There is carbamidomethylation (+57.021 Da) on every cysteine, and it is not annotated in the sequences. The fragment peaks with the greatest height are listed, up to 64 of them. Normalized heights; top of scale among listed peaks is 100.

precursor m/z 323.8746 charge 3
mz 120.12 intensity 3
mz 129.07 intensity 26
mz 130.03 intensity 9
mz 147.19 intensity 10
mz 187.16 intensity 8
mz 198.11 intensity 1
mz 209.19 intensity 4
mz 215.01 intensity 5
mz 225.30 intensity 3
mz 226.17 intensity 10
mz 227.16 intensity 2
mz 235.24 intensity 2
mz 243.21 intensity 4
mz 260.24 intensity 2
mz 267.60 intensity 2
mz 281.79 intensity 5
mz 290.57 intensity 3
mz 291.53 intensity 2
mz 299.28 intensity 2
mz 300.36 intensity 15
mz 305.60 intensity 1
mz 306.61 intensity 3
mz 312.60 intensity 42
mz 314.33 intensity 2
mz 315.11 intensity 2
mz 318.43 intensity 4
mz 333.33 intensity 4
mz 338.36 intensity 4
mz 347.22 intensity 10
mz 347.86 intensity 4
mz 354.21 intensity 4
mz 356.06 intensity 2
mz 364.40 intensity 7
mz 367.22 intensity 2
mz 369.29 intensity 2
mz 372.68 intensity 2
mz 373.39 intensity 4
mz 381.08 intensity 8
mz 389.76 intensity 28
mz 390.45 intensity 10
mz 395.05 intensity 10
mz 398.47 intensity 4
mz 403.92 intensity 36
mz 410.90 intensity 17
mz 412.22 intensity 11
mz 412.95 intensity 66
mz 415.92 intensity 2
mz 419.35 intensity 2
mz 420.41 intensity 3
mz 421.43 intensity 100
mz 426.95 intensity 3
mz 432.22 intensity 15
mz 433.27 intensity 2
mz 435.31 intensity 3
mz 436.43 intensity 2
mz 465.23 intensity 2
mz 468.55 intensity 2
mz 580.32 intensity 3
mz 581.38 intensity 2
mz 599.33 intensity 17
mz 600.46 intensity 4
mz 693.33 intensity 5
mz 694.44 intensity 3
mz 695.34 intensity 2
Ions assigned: y1+ = 147.19 | y2+ = 260.24 | y3+ = 373.39 | y5+ = 599.33 | y5++ = 300.36 | y6++ = 364.40 | y7++ = 421.43 | b5++ = 299.28 | y1-H2O+ = 129.07 | b7++ or y7-H2O++ = 412.22 | y5+ isotope = 600.46
Top candidate: KNKPELLK
Certainty: firm, 99%
Modifications: none
Elemental formula: C44H80N12O12
Intensity explained: 34%
Backbone bonds with an ion: 6 of 7
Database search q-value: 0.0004
Protein: Probable glutathione S-transferase GSTF2 (GSTF2, O82451)
Position in protein: 78-85
Species: Oryza sativa
Observed mass: 968.602 Da

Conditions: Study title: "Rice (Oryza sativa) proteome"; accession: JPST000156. Source species: Oryza sativa. The sample: material: undifferentiated cultured cells; extract: tryptic digest. The proteins were cleaved with trypsin. The mass spectrometer was LTQ Orbitrap. Fragments were measured at unit resolution, so match them within 0.5 m/z.